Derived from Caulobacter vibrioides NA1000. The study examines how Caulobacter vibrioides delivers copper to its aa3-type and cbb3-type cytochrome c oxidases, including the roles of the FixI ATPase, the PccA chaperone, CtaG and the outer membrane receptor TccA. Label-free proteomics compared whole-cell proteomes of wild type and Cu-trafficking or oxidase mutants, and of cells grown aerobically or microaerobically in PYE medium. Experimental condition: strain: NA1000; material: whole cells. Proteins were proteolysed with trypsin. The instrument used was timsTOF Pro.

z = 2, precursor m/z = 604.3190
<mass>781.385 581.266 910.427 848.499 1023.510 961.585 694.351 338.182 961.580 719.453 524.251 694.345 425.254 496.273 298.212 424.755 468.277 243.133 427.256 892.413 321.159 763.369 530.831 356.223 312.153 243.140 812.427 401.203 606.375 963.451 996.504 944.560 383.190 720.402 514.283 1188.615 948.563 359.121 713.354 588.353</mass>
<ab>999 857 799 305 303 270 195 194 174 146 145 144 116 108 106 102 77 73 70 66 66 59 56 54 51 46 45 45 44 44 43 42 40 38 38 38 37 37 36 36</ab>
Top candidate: ALIESLGGEYR
Estimated confidence: 99%
Modifications: none
Chemical formula: C53H86N14O18
Calculated monoisotopic mass: 1206.6245 Da
Precursor error: -0.8 ppm
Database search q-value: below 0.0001
Protein match: FAD-dependent dehydrogenase (CCNA_01490, A0A0H3C7H0)
Protein positions: 218-228
Species: Caulobacter vibrioides
Measured neutral mass: 1206.623 Da
Ion assignments:
| m/z | ion |
|---|---|
| 781.385 | y7+ |
| 581.266 | y5+ |
| 910.427 | y8+ |
| 1023.510 | y9+ |
| 694.351 | y6+ |
| 338.182 | y2+ |
| 524.251 | y4+ |
| 496.273 | b5-H2O+ |
| 298.212 | b3+ |
| 243.133 | IE internal |
| 427.256 | b4+ |
| 892.413 | y8-H2O+ |
| 321.159 | y2-NH3+ |
| 763.369 | y7-H2O+ |
| 514.283 | b5+ |
Probably mixed in: KVQHLLEIVE, 2+, precursor 604.36. Ions: b5+ 606.375, b6+ 719.453, b7+ 848.499, b8+ 961.585